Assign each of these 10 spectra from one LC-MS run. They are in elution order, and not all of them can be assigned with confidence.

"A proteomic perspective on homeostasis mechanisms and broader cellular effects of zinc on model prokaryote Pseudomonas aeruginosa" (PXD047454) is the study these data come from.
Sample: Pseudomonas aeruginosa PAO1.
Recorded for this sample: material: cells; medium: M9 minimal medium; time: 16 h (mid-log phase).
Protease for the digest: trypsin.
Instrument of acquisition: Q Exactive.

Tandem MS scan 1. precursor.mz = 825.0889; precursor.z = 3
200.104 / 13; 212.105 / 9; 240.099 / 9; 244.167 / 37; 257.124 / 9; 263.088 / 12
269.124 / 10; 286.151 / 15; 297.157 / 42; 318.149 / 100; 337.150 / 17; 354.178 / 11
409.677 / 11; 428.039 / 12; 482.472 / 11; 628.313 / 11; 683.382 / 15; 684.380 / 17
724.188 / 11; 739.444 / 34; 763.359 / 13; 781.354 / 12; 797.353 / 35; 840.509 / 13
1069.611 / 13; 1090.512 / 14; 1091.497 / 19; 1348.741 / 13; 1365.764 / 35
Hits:
* QPQQNGQAQQPAQTQTPAQAKPK [90%]
Modified residues: none
Elemental formula: C103H169N35O36
Share of listed intensity explained: 54%
Bond coverage: 7 of 22
Order not shown by the fragments: Q1-Q3, Q4-Q7, A8-Q10, P11-Q13, T14-Q15, P17-K21, P22-K23
Annotated peaks: 200.10: int. QA, 244.17: y2, 257.12: int. QQ, 297.16: int. QPA, 337.15: b3-17, 354.18: b3, 683.38: y13^2+, 739.44: y7, 763.36: b7-18, 781.35: b7, 840.51: y8, 1069.61: y10, 1090.51: b10-18, 1091.50: b10-17, 1348.74: y13-17, 1365.76: y13

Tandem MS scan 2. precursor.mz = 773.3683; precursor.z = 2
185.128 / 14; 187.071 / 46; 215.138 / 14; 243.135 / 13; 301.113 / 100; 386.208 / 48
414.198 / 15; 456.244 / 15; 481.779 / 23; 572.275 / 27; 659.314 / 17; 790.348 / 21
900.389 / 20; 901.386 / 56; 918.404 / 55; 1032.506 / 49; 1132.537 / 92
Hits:
* GENITIQMSHGGSSK [99%]
Modified residues: none
Elemental formula: C62H104N20O24S
Share of listed intensity explained: 74%
Bond coverage: 7 of 14
Order not shown by the fragments: G1-E2, T5-I6, H10-K15
Annotated peaks: 187.07: b2, 215.14: int. IT, 301.11: b3, 414.20: b4, 572.28: y6, 659.31: y7, 790.35: y8, 900.39: y9-18, 901.39: y9-17, 918.40: y9, 1132.54: y11

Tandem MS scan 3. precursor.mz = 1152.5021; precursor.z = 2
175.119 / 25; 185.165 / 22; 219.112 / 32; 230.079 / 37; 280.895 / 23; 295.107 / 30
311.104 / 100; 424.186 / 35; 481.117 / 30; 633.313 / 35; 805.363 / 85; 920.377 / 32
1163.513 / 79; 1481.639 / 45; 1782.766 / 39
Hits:
* YM[+15.9949]LVDGQGNFGSVDGDNAAAMR [90%]
Modified residues: oxidation on M2
Elemental formula: C95H146N28O35S2
Share of listed intensity explained: 67%
Bond coverage: 8 of 21
Order not shown by the fragments: Y1-M2, V4-Q7, G8-F10, G11-V13, G15-D16, N17-M21
Annotated peaks: 175.12: y1, 311.10: b2, 424.19: b3, 633.31: y6, 805.36: y8, 920.38: y9, 1163.51: y12, 1481.64: y15

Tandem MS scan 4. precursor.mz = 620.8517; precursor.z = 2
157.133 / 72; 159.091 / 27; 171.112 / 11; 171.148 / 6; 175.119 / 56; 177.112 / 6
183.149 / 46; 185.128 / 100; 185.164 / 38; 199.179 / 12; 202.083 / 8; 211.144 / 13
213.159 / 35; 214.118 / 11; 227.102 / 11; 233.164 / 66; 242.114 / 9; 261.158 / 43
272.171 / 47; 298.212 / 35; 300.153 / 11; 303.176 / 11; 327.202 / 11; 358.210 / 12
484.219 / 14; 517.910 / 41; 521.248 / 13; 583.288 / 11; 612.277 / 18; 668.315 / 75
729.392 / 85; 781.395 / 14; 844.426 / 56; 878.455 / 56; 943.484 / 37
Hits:
* ALLVDPEWAVK [90%]
Modified residues: none
Elemental formula: C59H93N13O16
Share of listed intensity explained: 39%
Bond coverage: 4 of 10
Order not shown by the fragments: A1-L2, P6-K11
Annotated peaks: 157.13: a2, 159.09: imm. W, 185.13: b2, 298.21: b3, 484.22: int. PEWA, 583.29: int. PEWAV, 729.39: y6, 844.43: y7, 943.48: y8

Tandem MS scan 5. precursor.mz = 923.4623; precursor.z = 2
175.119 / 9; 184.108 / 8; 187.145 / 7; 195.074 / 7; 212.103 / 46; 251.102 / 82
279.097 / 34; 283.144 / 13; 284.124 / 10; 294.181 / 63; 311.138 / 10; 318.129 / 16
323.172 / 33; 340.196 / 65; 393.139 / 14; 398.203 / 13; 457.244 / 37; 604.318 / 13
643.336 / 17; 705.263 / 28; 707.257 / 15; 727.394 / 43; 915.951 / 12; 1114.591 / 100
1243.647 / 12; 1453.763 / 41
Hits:
* DYNPNKPSNVLFYFK [90%]
Modified residues: none
Elemental formula: C88H124N20O24
Share of listed intensity explained: 72%
Bond coverage: 6 of 14
Order not shown by the fragments: D1-Y2, P4-K6, P7-L11, F14-K15
Annotated peaks: 184.11: int. NP-28, 212.10: int. NP, 251.10: a2, 279.10: b2, 283.14: int. FY-28, 294.18: y2, 311.14: int. FY, 340.20: int. PNK, 393.14: b3, 398.20: int. PSNV, 457.24: y3, 604.32: y4, 727.39: y12^2+, 1114.59: y9

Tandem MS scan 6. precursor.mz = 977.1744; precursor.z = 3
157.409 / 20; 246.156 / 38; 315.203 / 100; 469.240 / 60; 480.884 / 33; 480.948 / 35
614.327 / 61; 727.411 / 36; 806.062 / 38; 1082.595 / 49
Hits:
* NPSAVPIPAANNM[+15.9949]EQAILGAGGILPVGDAR [60%]
Annotated peaks: 246.16: y2, 469.24: b5, 614.33: y6, 727.41: y7, 1082.60: y12

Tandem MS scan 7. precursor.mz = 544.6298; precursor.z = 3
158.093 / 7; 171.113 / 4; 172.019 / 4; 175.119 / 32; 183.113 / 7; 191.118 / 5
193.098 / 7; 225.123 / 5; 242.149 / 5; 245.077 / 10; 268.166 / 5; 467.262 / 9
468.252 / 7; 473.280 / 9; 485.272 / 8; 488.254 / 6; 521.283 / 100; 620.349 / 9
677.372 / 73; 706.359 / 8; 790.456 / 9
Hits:
* QLGSVIDELGVGAFAR [90%]
Modified residues: none
Elemental formula: C72H118N20O23
Share of listed intensity explained: 83%
Bond coverage: 7 of 15
Order not shown by the fragments: Q1-L2, G3-V5, I6-E8, G12-A15
Annotated peaks: 158.09: y1-17, 171.11: int. LG, 175.12: y1, 225.12: b2-17, 242.15: b2, 245.08: int. DE, 467.26: b5-18, 485.27: b5, 521.28: y5, 620.35: y6, 677.37: y7, 790.46: y8

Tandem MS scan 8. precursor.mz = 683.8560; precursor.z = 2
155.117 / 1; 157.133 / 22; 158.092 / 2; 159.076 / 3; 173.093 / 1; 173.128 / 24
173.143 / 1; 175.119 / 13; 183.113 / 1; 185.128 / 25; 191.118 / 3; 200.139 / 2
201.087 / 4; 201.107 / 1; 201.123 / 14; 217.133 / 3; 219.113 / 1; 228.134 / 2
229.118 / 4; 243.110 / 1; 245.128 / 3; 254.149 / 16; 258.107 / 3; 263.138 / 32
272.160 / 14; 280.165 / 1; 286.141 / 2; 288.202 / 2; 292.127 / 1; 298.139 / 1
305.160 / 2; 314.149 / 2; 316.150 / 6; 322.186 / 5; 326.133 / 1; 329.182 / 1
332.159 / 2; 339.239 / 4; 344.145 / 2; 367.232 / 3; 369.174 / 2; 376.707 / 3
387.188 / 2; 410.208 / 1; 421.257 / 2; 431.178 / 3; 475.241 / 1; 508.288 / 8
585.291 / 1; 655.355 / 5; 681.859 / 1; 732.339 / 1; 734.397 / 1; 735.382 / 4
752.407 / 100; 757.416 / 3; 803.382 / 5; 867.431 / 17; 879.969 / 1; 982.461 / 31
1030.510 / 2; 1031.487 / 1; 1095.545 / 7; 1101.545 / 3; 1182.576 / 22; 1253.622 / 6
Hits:
* LASLDDPFSVFR [99%]
Modified residues: none
Elemental formula: C63H95N15O19
Share of listed intensity explained: 81%
Bond coverage: 11 of 11
Order not shown by the fragments: none
Annotated peaks: 157.13: a2, 158.09: y1-17, 159.08: int. AS, 173.13: int. SL-28, 175.12: y1, 183.11: int. SL-18, 185.13: b2, 201.12: int. SL, 217.13: int. PF-28, 229.12: int. LD, 245.13: int. PF, 254.15: b3-18, 272.16: b3, 298.14: int. SLD-18, 305.16: y2-17, 314.15: int. PFS-18, 316.15: int. SLD, 322.19: y2, 332.16: int. PFS, 344.15: int. LDD, 367.23: b4-18, 376.71: y6^2+, 387.19: int. ASLD, 421.26: y3, 431.18: int. SLDD, 508.29: y4, 655.36: y5, 734.40: y6-18, 735.38: y6-17, 752.41: y6, 867.43: y7, 982.46: y8, 1095.55: y9, 1182.58: y10, 1253.62: y11

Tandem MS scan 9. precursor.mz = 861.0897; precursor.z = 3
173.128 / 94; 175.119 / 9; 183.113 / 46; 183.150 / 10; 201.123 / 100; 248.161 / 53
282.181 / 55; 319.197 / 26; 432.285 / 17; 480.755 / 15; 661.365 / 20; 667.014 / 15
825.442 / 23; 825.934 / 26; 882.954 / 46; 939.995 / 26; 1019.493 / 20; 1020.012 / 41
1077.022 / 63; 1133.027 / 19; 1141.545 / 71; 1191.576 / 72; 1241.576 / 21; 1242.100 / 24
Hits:
* VTVEDC[+57.0215]LDNVDNRFELVMLATK [90%]
Modified residues: carbamidomethylation on C6
Elemental formula: C110H181N29O38S2
Share of listed intensity explained: 72%
Bond coverage: 10 of 21
Order not shown by the fragments: V1-T2, C6-L7, N9-D11, N12-M18, T21-K22
Annotated peaks: 173.13: a2, 183.11: b2-18, 201.12: b2, 248.16: y2, 282.18: b3-18, 319.20: y3, 432.29: y4, 661.37: y11^2+, 825.44: y14^2+, 882.95: y15^2+, 1019.49: y17^2+, 1077.02: y18^2+, 1133.03: y19-17^2+, 1141.55: y19^2+

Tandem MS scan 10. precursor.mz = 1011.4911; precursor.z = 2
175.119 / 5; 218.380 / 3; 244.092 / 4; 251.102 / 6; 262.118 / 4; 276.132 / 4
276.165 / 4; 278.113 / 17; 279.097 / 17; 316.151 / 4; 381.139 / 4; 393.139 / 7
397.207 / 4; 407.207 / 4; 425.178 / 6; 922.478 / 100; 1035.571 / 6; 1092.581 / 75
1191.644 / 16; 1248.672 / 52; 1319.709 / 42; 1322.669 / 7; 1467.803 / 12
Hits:
* YDYNFAGVGIPGLTFMTR [99%]
Modified residues: none
Elemental formula: C94H136N22O26S
Share of listed intensity explained: 91%
Bond coverage: 10 of 17
Order not shown by the fragments: Y1-D2, Y3-F5, P11-F15
Annotated peaks: 175.12: y1, 251.10: a2, 262.12: int. NF, 276.13: int. FAG, 276.17: y2, 278.11: int. YN, 279.10: b2, 393.14: int. DYN, 407.21: y3, 425.18: int. YNF, 922.48: y8, 1035.57: y9, 1092.58: y10, 1191.64: y11, 1248.67: y12, 1319.71: y13